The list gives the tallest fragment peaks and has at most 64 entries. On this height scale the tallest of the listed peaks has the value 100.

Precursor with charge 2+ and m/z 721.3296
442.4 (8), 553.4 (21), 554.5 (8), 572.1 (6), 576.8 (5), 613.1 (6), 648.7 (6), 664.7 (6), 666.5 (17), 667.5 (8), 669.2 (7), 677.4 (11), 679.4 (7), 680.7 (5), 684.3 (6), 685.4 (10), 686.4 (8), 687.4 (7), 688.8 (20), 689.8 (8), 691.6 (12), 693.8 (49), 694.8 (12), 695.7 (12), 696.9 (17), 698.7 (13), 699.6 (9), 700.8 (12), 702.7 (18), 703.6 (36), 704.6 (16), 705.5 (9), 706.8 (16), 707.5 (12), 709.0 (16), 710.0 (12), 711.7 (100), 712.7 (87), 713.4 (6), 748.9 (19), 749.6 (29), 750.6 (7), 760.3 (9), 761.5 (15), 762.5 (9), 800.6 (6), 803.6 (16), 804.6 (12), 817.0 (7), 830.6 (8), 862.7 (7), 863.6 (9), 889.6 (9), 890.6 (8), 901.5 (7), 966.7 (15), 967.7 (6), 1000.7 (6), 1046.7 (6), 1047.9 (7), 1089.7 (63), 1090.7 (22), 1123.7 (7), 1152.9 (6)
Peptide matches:
* AW[+31.9898]GEYHIYASGR - highly likely
Formula: C65H88N18O20
Monoisotopic mass: 1440.6422 Da
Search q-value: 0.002
Explained peaks:
- y5, 553.4
- y5 13C, 554.5
- y6, 666.5
- y6 13C, 667.5
- y7, 803.6
- b7, 889.6
- y8, 966.7
- y8 13C, 967.7
- b9, 1123.7

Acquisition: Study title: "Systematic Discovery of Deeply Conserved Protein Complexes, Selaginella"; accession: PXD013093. The sample originates from Selaginella moellendorffii. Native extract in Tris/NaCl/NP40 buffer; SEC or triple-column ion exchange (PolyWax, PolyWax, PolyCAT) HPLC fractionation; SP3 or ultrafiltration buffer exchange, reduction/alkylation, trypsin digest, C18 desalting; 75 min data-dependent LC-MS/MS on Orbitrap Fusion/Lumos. Experimental condition: run type: fraction series; material: green tissue; extract: native protein extract, size exclusion chromatography; fraction: SEC fraction 04. Digestion of the proteins employed trypsin. MS/MS acquired on Orbitrap Fusion Lumos. Expect fragment mass errors of up to 0.5 m/z.